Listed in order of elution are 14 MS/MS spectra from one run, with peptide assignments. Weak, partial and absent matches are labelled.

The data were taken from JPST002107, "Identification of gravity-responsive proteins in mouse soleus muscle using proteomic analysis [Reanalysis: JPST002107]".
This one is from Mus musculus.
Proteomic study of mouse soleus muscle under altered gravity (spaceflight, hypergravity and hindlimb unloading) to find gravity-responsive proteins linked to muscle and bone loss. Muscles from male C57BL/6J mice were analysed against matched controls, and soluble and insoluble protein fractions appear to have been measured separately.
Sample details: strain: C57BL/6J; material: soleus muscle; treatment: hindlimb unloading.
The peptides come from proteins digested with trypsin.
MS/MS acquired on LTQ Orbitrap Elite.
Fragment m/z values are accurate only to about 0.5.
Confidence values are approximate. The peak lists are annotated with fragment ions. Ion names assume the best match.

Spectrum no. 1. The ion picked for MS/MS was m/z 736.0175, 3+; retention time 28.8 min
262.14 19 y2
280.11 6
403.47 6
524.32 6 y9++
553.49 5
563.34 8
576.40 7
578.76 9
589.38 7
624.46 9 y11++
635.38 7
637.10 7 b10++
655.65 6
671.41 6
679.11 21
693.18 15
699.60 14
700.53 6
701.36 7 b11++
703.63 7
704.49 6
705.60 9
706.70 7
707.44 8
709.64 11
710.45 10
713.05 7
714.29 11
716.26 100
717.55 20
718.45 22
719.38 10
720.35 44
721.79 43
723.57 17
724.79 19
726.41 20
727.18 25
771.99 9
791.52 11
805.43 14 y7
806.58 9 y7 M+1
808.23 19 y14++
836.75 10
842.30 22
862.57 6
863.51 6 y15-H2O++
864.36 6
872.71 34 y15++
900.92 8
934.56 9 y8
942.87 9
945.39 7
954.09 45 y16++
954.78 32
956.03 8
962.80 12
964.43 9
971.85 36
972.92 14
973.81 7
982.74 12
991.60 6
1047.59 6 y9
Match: (+43.01)-QKYEETHAELEASQKESR
Probability: 50%
Also possible: QK(+43.01)YEETHAELEASQKESR, probability 40%; something else, probability 10%
Protein's organism: Mus musculus

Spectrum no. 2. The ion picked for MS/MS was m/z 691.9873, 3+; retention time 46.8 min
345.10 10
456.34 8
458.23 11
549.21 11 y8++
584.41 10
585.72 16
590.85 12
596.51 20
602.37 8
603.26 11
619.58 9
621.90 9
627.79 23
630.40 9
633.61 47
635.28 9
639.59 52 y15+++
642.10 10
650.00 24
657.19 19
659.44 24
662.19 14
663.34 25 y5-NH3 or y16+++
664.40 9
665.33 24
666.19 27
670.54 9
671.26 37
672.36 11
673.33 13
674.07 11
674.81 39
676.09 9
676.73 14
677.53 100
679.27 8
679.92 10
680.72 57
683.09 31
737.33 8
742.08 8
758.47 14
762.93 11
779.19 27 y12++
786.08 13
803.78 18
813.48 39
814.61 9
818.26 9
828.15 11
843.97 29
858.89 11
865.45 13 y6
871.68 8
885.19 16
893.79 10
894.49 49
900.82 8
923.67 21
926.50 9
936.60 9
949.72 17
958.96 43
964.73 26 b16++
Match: SAETEKEMATMK(+57.02)EEFQK
Probability: 35%
Also possible: SAETEKEMATMKEE(+57.02)FQK, probability 10%; SAETEKEMATMKE(+57.02)EFQK, probability 10%; SAETEKEMATM(+57.02)KEEFQK, probability 5%; something else, probability 40%

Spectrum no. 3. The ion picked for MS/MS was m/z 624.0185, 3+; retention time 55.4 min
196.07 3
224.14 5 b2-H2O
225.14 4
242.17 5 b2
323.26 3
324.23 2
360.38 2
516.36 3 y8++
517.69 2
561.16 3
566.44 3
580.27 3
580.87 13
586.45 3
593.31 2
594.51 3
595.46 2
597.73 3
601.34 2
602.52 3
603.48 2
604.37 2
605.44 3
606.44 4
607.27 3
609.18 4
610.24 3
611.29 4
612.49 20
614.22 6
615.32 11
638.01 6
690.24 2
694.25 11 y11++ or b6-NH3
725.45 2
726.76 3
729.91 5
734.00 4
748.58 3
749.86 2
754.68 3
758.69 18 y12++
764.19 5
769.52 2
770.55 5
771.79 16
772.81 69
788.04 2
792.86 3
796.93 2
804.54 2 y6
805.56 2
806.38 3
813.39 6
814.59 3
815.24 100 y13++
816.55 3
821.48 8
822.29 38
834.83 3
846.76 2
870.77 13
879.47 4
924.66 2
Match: IQLELNQVKSE(+57.02)IDRK
Probability: 30%
Also possible: IQLELNQVKSEID(+57.02)RK, probability 20%; IQLELNQVK(+57.02)SEIDRK, probability 10%; IQLELNQVKSEIDRK(+57.02), probability 10%; something else, probability 30%

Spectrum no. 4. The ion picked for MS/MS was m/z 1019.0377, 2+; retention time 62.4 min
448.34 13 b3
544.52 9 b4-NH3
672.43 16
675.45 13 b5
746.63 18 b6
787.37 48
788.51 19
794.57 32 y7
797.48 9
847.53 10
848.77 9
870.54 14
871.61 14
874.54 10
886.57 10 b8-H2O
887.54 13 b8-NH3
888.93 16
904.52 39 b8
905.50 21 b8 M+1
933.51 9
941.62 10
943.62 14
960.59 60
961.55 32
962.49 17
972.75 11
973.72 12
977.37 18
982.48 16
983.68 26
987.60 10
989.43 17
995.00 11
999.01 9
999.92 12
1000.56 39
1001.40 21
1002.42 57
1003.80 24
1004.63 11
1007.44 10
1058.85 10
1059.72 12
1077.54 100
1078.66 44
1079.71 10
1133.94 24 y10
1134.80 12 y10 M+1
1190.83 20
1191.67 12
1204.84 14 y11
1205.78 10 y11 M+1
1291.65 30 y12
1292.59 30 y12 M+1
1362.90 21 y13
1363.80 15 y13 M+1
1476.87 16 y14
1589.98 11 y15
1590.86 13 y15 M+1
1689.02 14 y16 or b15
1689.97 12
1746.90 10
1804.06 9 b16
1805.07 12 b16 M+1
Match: (+57.02)-YKVLNASAIPEGQFIDSK
Probability: 45%
Also possible: YK(+57.02)VLNASAIPEGQFIDSK, probability 25%; something else, probability 30%

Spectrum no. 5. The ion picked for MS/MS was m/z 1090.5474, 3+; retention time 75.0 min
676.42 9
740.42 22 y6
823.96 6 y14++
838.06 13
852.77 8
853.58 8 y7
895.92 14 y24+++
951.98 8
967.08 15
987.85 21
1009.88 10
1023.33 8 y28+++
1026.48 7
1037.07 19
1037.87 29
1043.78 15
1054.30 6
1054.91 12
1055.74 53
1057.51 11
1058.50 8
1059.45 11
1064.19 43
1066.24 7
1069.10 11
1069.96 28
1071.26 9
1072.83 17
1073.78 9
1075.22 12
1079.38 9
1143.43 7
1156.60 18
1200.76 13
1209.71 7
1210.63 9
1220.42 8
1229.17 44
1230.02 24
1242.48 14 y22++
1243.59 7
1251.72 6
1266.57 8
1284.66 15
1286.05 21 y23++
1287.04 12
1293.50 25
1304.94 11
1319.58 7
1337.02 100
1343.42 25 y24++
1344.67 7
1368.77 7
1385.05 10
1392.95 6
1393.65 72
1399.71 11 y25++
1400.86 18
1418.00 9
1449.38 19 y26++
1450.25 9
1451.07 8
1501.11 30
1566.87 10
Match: TTGIVLDSGDGVTH(+57.02)NVPIYEGYALPHAIM(+15.99)R
Probability: 10%
Also possible: TTGIVLDSGDGVTHNVPIYE(+57.02)GYALPHAIM(+15.99)R, probability 10%; TTGIVLDSGD(+57.02)GVTHNVPIYEGYALPHAIM(+15.99)R, probability 10%; something else, probability 70%

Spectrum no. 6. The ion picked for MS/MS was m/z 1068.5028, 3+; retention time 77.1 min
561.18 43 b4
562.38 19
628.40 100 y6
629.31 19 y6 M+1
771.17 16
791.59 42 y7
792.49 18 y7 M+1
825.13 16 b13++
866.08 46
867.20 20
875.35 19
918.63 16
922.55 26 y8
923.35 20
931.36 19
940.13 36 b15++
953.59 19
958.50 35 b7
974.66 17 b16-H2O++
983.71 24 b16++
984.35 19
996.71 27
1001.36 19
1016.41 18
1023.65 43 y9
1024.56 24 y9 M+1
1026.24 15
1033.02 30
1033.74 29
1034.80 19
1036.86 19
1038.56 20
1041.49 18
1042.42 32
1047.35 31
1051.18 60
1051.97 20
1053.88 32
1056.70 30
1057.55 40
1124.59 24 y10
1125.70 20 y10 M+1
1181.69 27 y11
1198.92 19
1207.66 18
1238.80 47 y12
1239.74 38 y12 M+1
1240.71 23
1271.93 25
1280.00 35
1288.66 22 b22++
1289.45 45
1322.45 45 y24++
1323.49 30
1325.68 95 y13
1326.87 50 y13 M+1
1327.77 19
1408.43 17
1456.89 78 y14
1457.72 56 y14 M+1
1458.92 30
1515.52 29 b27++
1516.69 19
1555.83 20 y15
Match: (+57.02)-C(+57.02)DIDIRKDLYANNVMSGGTTMYPGIADR
Probability: 55%
Also possible: C(+57.02)DID(+57.02)IRKDLYANNVMSGGTTMYPGIADR, probability 10%; C(+57.02)D(+57.02)IDIRKDLYANNVMSGGTTMYPGIADR, probability 5%; something else, probability 30%

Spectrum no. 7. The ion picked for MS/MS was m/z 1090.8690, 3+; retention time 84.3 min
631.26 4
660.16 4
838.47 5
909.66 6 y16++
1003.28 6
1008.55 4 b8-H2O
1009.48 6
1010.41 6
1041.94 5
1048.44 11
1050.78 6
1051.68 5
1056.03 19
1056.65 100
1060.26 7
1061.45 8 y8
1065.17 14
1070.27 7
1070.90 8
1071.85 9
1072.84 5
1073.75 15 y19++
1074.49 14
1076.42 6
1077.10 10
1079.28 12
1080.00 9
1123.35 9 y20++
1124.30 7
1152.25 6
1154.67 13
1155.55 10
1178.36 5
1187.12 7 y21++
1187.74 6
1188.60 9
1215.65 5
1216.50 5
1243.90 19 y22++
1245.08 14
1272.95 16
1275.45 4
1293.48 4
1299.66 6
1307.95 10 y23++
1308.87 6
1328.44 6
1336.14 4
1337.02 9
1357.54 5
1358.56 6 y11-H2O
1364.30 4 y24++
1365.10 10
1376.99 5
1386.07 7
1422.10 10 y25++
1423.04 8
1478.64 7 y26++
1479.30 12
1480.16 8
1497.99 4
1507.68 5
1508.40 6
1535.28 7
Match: (+57.02)-EKNDLQLQVQAEAEGLADAEERC(+57.02)DQLIK
Probability: 25%
Also possible: EK(+57.02)NDLQLQVQAEAEGLADAEERC(+57.02)DQLIK, probability 25%; E(+57.02)KNDLQLQVQAEAEGLADAEERC(+57.02)DQLIK, probability 15%; EKND(+57.02)LQLQVQAEAEGLADAEERC(+57.02)DQLIK, probability 5%; something else, probability 30%

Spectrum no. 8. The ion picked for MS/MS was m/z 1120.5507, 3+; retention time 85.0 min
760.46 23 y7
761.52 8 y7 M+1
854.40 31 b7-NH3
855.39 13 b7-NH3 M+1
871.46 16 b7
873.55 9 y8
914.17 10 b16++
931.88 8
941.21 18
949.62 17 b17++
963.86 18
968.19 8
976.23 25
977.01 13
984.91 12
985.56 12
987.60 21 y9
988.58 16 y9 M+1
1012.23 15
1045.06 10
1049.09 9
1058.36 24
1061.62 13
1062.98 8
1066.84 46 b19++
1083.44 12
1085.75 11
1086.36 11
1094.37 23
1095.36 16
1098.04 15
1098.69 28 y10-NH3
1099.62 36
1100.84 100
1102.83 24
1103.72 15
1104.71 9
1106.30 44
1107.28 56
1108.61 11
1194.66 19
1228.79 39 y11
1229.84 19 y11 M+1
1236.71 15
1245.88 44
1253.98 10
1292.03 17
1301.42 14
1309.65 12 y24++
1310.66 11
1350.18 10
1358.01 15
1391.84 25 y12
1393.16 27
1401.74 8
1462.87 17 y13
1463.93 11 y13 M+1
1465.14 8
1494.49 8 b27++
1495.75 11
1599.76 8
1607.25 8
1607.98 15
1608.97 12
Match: QREEQAEPDGTEVADK(+43.01)AAYLQNLNSADLLK
Probability: 35%
Also possible: something else, probability 65%

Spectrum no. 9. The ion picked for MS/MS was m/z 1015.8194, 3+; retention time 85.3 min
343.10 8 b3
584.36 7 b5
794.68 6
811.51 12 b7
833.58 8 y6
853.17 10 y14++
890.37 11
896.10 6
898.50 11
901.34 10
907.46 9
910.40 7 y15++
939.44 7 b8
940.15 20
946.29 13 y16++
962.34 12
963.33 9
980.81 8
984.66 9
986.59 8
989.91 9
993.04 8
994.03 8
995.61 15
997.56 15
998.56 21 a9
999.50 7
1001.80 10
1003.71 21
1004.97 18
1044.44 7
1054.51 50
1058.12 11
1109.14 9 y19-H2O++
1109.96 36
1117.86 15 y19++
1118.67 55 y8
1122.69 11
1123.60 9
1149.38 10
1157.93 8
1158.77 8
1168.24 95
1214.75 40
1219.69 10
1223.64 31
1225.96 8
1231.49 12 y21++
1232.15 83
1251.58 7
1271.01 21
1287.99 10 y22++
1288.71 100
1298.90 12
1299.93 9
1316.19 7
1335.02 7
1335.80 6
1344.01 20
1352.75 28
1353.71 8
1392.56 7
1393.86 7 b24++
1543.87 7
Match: NDLQLQVQSEADSLADAEERC(+57.02)D(+57.02)QLIK
Probability: 15%
Also possible: NDLQLQVQSEADSLAD(+57.02)AEERC(+57.02)DQLIK, probability 5%; NDLQLQVQSEADSLADAEE(+57.02)RC(+57.02)DQLIK, probability 5%; NDLQLQVQSEADSLADAE(+57.02)ERC(+57.02)DQLIK, probability 5%; something else, probability 70%

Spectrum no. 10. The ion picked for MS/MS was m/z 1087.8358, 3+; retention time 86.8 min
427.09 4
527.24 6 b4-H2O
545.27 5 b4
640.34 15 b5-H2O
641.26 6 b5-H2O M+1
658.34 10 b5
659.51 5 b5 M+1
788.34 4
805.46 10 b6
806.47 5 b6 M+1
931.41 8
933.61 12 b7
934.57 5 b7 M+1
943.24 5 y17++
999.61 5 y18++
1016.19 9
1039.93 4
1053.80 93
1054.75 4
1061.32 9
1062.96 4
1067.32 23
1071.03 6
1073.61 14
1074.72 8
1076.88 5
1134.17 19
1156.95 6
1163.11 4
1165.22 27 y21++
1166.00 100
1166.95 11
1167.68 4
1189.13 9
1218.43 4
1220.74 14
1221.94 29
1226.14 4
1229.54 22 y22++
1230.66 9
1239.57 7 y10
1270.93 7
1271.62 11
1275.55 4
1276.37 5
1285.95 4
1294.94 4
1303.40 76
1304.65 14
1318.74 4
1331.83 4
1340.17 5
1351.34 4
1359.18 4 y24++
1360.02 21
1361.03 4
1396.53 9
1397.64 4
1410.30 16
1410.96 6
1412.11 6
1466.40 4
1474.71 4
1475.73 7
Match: (+57.02)-C(+57.02)PETLFQPSFIGMESAGIHETTYNSIM(+15.99)K
Probability: 30%
Also possible: C(+57.02)PE(+57.02)TLFQPSFIGMESAGIHETTYNSIM(+15.99)K, probability 5%; something else, probability 65%

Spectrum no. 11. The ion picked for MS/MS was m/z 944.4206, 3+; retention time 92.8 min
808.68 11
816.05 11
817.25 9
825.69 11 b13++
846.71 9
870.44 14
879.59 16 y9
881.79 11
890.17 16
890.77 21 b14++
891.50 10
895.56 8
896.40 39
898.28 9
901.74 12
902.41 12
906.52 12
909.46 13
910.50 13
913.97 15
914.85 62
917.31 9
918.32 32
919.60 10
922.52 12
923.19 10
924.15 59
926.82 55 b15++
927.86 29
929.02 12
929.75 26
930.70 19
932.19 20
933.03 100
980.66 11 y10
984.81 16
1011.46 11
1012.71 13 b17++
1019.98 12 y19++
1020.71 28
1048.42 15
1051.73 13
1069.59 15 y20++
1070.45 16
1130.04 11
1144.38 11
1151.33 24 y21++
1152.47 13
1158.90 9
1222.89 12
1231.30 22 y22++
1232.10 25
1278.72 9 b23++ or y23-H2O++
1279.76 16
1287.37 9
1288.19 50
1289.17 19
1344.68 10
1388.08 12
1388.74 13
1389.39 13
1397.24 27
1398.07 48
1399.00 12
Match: EKLC(+57.02)YVALDFENEMATAASSSSLEK plus a calcium ion in place of two protons (+37.947 Da), site not determined
Probability: 90%
Also possible: -

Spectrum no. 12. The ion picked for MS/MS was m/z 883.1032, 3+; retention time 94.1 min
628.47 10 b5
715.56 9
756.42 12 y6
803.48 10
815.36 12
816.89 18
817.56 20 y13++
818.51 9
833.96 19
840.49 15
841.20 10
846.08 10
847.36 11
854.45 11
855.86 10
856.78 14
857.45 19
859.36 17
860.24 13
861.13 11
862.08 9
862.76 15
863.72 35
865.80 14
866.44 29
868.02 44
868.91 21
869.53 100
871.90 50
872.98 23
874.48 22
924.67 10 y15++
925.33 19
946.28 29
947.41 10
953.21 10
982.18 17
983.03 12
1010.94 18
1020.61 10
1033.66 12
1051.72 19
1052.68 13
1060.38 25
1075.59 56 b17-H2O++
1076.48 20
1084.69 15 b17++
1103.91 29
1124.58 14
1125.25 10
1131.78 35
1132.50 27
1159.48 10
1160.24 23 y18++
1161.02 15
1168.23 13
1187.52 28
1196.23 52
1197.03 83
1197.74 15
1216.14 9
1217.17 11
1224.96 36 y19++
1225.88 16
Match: AKELWD(+57.02)TLYQLETDKFEFGEK
Probability: 10%
Also possible: (+57.02)-AKELWDTLYQLETDKFEFGEK, probability 5%; AK(+57.02)ELWDTLYQLETDKFEFGEK, probability 5%; AKELWDTLYQLETDK(+57.02)FEFGEK, probability 5%; something else, probability 75%

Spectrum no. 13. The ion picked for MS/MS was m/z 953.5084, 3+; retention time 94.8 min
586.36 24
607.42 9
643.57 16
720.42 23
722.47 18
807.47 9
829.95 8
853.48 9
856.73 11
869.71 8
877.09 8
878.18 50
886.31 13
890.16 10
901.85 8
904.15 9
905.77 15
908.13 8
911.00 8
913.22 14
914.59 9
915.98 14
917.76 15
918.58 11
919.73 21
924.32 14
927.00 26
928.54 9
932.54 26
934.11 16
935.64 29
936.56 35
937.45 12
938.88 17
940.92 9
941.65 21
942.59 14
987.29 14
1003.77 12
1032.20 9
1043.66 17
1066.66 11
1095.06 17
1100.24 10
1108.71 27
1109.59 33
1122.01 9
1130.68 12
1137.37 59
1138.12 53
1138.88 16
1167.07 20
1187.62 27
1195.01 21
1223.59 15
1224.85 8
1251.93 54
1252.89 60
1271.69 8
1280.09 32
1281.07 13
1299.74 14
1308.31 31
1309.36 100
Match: not identified

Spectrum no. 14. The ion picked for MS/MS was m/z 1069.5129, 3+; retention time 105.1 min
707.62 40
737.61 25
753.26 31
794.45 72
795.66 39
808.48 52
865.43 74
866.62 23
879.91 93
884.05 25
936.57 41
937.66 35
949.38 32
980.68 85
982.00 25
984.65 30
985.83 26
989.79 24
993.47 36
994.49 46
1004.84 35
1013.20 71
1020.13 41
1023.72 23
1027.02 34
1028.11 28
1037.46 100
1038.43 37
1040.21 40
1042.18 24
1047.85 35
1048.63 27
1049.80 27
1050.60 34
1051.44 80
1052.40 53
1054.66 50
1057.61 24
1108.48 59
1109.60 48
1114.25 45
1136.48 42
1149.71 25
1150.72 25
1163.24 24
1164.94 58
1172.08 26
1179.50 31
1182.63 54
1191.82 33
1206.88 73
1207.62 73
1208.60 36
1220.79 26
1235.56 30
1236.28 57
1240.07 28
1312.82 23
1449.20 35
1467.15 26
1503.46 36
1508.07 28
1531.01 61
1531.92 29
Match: none found